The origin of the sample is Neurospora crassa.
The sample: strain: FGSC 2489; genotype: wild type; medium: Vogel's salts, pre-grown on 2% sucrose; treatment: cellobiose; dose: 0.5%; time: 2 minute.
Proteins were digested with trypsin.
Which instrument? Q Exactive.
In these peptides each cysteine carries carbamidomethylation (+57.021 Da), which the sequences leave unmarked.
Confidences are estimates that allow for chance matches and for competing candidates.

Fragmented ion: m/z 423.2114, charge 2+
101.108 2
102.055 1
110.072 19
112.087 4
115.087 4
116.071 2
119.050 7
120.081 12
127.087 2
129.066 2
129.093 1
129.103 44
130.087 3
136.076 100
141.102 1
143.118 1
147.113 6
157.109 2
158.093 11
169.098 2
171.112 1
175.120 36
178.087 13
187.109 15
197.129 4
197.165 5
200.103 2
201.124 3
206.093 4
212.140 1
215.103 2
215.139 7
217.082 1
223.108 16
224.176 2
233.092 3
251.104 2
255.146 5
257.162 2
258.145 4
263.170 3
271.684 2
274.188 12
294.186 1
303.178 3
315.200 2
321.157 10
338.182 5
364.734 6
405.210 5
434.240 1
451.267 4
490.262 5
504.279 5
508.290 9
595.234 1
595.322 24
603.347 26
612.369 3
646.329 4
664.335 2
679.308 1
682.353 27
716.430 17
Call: YSSGLYR [99%]
Modified residues: none | Chemical formula: C38H56N10O12 | Calculated monoisotopic mass: 844.4079 Da | Matched intensity: 49% | Cleavages seen: 6 of 6 | Protein: Glutathione S-transferase (NCU04676, Q1K6E9) | Residues: 318-324 | Species: Neurospora crassa
Peak labels:
mz,ion
175.120,y1
338.182,y2
451.267,y3
508.290,y4
595.322,y5
682.353,y6
251.104,b2
157.109,y1-18
158.093,y1-17
321.157,y2-17
434.240,y3-17
664.335,y6-18
233.092,b2-18
223.108,a2
143.118,internal GL-28
171.112,internal GL
258.145,internal SGL
112.087,imm R-17
136.076,imm Y